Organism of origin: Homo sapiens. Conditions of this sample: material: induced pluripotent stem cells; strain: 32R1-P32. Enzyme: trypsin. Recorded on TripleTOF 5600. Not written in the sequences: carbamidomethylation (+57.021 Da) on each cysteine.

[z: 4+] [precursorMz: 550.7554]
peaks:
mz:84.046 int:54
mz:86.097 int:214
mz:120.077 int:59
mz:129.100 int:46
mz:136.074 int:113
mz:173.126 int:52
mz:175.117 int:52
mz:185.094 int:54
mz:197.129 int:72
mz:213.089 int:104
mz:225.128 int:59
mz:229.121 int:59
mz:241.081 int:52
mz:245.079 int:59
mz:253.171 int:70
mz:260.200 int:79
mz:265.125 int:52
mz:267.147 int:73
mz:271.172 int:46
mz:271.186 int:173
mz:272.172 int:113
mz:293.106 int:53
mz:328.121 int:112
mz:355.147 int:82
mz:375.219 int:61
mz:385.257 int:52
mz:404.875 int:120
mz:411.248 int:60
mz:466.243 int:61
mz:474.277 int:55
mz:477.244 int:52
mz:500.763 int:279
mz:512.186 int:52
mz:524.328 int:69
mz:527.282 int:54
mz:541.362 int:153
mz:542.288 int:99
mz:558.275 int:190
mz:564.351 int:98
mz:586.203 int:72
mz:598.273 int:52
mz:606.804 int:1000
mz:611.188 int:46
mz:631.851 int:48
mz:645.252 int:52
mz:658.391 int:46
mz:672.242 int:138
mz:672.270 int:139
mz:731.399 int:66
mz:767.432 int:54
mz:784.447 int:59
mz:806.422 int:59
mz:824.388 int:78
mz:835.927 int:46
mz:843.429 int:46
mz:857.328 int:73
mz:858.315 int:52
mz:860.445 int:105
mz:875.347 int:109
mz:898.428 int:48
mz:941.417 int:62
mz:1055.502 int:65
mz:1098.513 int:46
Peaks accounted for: y1 at 175.117, y2 at 272.172, y4 at 541.362, y4++ at 271.186, y6 at 784.447, y8++ at 500.763, y9++ at 558.275, y10++ at 606.804, y10+++ at 404.875, y3-NH3 at 411.248, y4-NH3 at 524.328, y9-NH3 at 1098.513, b8-H2O at 857.328, int(PD-CO) at 185.094, int(PD) at 213.089, int(ED) at 245.079, immonium E-H2O at 84.046, immonium L/I at 86.097
Matches: {"GDVEEDETIPDSEQDIRPR": "90%"}
Modifications: none
Chemical formula: C89H142N26O39
Monoisotopic mass: 2198.9927 Da
Intensity explained: 48%
Cleavages seen: 7 of 18
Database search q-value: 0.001
Organism: Homo sapiens